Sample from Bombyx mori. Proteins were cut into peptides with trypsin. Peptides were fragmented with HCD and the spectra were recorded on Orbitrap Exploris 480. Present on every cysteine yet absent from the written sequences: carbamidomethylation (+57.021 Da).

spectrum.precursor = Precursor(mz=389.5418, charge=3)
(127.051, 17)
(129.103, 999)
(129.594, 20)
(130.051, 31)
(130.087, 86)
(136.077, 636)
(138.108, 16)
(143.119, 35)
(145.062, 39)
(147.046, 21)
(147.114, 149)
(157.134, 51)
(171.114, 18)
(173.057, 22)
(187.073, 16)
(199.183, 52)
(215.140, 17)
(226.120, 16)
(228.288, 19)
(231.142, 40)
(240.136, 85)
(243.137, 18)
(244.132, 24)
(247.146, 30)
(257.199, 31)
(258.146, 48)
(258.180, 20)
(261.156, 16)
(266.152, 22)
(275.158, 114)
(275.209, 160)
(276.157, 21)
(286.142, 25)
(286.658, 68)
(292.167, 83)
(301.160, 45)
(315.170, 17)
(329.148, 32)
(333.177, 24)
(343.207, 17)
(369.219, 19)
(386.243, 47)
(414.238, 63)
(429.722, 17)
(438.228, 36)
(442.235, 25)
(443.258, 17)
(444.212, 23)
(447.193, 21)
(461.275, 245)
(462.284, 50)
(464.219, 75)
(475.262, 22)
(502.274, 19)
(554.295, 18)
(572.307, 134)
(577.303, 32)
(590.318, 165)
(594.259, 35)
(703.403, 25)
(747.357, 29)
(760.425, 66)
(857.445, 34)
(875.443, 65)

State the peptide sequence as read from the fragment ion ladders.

Taking the precursor at m/z 389.5418 with its charge of 3+, we get a neutral mass of 1165.604 Da.

Stepping through the y ions from the C-terminus, beginning from water plus a proton (19.018):
y1 147.114: +128.096 = K
y2 275.209: +128.095 = K
y 461.275: +186.066 = a gap consistent with W, or A + D, or E + G
y 590.318: +129.043 = E
y 703.403: +113.085 = L/I
y 760.425: +57.022 = G
Between the last y ion and the whole peptide (MH+): 406.19 = unidentified residues

b series, reading in from the N-terminus, initial value a proton (1.007):
b2 292.167: +291.160 = a gap consistent with K + Y
b4 464.219: +172.052 = a gap consistent with D + G
b5 577.303: +113.084 = L/I

Across the two ladders, b 292.167 to the complement of y 760.425: 115.03 = possibly D

These steps get as far as [gap 291.160][gap 115.03]GLE[gap 186.066]KK, leaving the gaps open. Leu and Ile weigh the same, so both are written L.

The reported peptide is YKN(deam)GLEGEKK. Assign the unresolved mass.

291.160: YK, 291.158 by calculation
115.03: N(deam), 115.027 by calculation
186.066: GE, 186.064 by calculation
Peptide mass: 1165.598 Da (calculated).

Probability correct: 99%
Peak labels: 129.103 (y1-H2O); 129.594 (y2-NH3++); 130.087 (y1-NH3); 136.077 (Imm-Y); 138.108 (y2++); 143.119 (int GL-CO); 145.062 (int N(deam)G-CO); 147.114 (y1); 171.114 (int GL); 173.057 (int N(deam)G); 187.073 (int EG); 215.140 (int LE-CO); 231.142 (y4++); 240.136 (int EK-H2O); 243.137 (int LE); 244.132 (int KN(deam)); 257.199 (y2-H2O); 258.146 (int EK); 258.180 (y2-NH3); 275.209 (y2); 286.142 (int N(deam)GL); 286.658 (y5-H2O++); 292.167 (b2); 315.170 (int GEK); 386.243 (y3-H2O); 414.238 (int KN(deam)GL); 438.228 (y8++); 444.212 (int EGEK); 447.193 (b4-NH3); 461.275 (y4); 464.219 (b4); 502.274 (y9++); 572.307 (y5-H2O); 577.303 (b5); 590.318 (y5); 703.403 (y6); 760.425 (y7); 857.445 (y8-H2O)